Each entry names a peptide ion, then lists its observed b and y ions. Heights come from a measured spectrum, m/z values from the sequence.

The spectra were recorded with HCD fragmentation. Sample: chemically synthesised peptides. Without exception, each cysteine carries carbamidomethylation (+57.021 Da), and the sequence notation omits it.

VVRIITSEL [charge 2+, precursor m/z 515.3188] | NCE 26
132.102 49 y1
199.144 4 b2
261.145 8 y2
341.734 2 b6++
348.177 7 y3
355.245 5 b3
385.250 2 b7++
449.224 9 y4
449.771 9 b8++
468.329 5 b4
581.413 40 b5
682.461 35 b6
769.493 41 b7
831.493 9 y7
898.536 100 b8
930.562 2 y8

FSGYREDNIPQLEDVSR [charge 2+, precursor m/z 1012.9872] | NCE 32
175.119 32 y1
235.108 3 b2
262.151 11 y2
292.129 3 b3
361.219 100 y3
455.193 3 b4
476.246 30 y4
605.289 7 y5
611.294 12 b5
710.846 2 b12++
718.373 7 y6
740.336 8 b6
785.895 4 y13++
846.432 3 y7
855.363 75 b7
867.426 2 y14++
895.937 8 y15++
939.453 4 y16++
943.484 85 y8
969.406 19 b8
1056.568 12 y9
1082.490 37 b9
1170.611 50 y10
1285.638 10 y11
1307.601 6 b11
1414.681 10 y12
1420.686 3 b12
1549.728 8 b13
1664.755 27 b14
1763.823 2 b15
1850.856 3 b16

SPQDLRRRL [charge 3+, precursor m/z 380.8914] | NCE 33
185.092 15 b2
288.203 11 y2
300.706 39 y4++
313.151 2 b3
357.248 100 y5++
414.762 30 y6++
428.178 13 b4
444.304 2 y3
478.791 72 y7++
527.317 57 y8++

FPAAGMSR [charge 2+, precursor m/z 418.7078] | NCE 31
175.119 4 y1
245.128 15 b2
262.151 2 y2
316.166 4 b3
345.174 84 y7++
387.203 1 b4
393.191 2 y3
450.213 25 y4
521.250 64 y5
575.265 3 b6
592.287 100 y6
689.340 28 y7

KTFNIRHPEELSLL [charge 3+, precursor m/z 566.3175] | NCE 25
132.102 48 y1
245.186 14 y2
332.218 1 y3
449.256 3 b7++
562.304 4 b9++
626.825 9 b10++
683.367 23 b11++
726.883 100 b12++
783.425 84 b13++
784.925 2 y13++
897.505 1 b7

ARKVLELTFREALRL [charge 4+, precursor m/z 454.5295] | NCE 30
132.102 8 y1
228.158 5 b4++
233.150 2 b6+++
284.700 12 b5++
288.203 2 y2
335.866 1 y8+++
349.221 6 b6++
356.240 19 b3
379.238 3 y6++
401.287 3 y3
405.763 5 b7++
452.772 18 y7++
454.270 14 y11+++
472.324 5 y4
503.296 90 y8++
559.838 96 y9++
568.393 4 b5
582.025 1 y14+++
601.367 5 y5
624.359 100 y10++
680.901 26 y11++
697.436 8 b6
730.435 2 y12++

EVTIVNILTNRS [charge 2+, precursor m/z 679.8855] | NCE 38
229.118 50 b2
262.151 6 y2
330.166 51 b3
376.194 14 y3
443.250 10 b4
477.242 42 y4
542.318 3 b5
590.326 68 y5
703.410 30 y6
817.453 100 y7
916.521 98 y8
1029.605 23 y9
1130.653 37 y10

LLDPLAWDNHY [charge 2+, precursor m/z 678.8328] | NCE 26
227.175 50 b2
319.140 3 y2
342.202 69 b3
433.183 8 y3
439.255 6 b4
459.709 2 y7++
508.235 100 y8++
548.210 17 y4
552.339 7 b5
565.749 52 y9++
622.291 2 y10++
623.376 14 b6
734.289 35 y5
805.326 33 y6
809.456 4 b7
918.410 8 y7
1015.463 78 y8
1130.490 59 y9
1243.574 5 y10

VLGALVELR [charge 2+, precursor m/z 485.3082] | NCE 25
175.119 1 y1
213.160 29 b2
270.181 7 b3
288.203 4 y2
341.218 7 b4
417.246 5 y3
435.774 5 y8++
454.302 3 b5
516.314 15 y4
629.398 15 y5
700.435 6 y6
757.457 100 y7
870.541 9 y8

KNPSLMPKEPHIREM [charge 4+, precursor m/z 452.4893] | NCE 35
150.058 16 y1
243.145 12 b2
340.198 3 b3
343.176 31 y5++
379.534 24 y9+++
391.703 72 y6++
423.214 3 y10+++
427.230 19 b4
435.202 17 y3
456.224 4 y7++
513.276 3 b9++
520.271 23 y8++
540.314 47 b5
548.286 35 y4
560.285 7 y14+++
568.798 100 y9++
634.318 12 y10++
671.354 5 b6
685.345 15 y5
690.860 3 y11++
734.376 7 y12++
782.398 72 y6
911.440 21 y7
1039.535 5 y8
1136.588 4 y9

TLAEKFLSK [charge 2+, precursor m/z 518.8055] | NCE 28
147.113 8 y1
215.139 37 b2
234.145 9 y2
286.176 7 b3
347.229 3 y3
411.740 27 y7++
415.219 2 b4
468.282 19 y8++
494.297 8 y4
622.392 10 y5
690.382 4 b6
751.435 18 y6
803.466 5 b7
822.472 100 y7
890.498 4 b8
935.556 3 y8

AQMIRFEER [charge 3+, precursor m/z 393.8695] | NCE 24
175.119 3 y1
200.103 11 b2
304.162 7 y2
368.690 5 y5++
425.233 13 y6++
490.753 100 y7++
554.782 22 y8++
580.273 2 y4

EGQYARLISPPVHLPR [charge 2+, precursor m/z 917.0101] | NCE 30
272.172 40 y2
724.886 60 b13++
781.428 40 b14++
815.489 40 y7
852.489 100 y15++
902.521 40 y8

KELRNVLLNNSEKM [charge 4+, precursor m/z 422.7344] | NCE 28
150.058 9 y1
247.618 5 y4++
258.145 3 b2
278.153 17 y2
304.639 1 y5++
321.190 5 b5++
370.724 55 b6++
371.229 17 b3
407.196 15 y3
427.266 100 b7++
427.914 2 b11+++
483.808 41 b8++
494.228 23 y4
527.330 2 b4
540.830 37 b9++
597.851 10 b10++
608.271 9 y5
641.373 2 b5
722.314 3 y6
740.441 6 b6
853.525 11 b7
966.609 2 b8